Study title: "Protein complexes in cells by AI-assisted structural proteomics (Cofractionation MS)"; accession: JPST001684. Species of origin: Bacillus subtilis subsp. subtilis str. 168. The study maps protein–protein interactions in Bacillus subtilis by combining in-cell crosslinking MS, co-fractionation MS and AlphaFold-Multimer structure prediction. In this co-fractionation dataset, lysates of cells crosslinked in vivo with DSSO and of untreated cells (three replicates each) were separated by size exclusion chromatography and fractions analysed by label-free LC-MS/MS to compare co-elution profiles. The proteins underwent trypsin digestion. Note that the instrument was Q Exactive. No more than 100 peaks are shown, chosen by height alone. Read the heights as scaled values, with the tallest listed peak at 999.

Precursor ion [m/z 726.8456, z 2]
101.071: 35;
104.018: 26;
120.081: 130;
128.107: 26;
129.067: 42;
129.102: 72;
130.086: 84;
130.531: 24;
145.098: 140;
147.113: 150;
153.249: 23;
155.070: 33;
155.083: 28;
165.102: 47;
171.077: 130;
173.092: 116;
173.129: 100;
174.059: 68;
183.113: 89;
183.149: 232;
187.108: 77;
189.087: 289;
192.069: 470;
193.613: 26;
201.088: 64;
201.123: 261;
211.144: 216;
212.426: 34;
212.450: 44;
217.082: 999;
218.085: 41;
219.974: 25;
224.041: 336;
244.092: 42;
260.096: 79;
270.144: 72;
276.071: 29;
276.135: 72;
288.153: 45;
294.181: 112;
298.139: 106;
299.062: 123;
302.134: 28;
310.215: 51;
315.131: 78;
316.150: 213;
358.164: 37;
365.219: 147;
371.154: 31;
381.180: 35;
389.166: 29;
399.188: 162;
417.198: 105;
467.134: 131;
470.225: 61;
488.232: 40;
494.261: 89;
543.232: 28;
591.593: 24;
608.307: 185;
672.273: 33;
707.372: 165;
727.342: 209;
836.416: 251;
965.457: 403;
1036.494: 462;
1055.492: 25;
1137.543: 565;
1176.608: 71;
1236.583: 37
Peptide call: TDVTAEEVNEAFK 99%
Modifications: none
Chemical formula: C62H97N15O25
Calculated mass: 1451.6780 Da
Backbone bonds with an ion: 11 of 12
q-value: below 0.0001
Protein's organism: Bacillus subtilis
Measured neutral mass: 1451.677 Da
Order not fixed by the main ion series: T1-D2
Fragment ions: immonium F (120.08), y1-H2O (129.10), y1-NH3 (130.09), int TA-CO (145.10), y1 (147.11), int TA-H2O (155.08), int TA (173.09), int VT-CO (173.13), int VT-H2O (183.11), a2 (189.09), int AE (201.09), int VT (201.12), b2 (217.08), b2 M+1 (218.09), int NE (244.09), a3 (288.15), y2 (294.18), b3-H2O (298.14), int TAE (302.13), int NEA (315.13), b3 (316.15), y3 (365.22), b4-H2O (399.19), b4 (417.20), b5-H2O (470.23), b5 (488.23), y4 (494.26), y5 (608.31), y6 (707.37), y7 (836.42), y8 (965.46), y9 (1036.49), y10 (1137.54)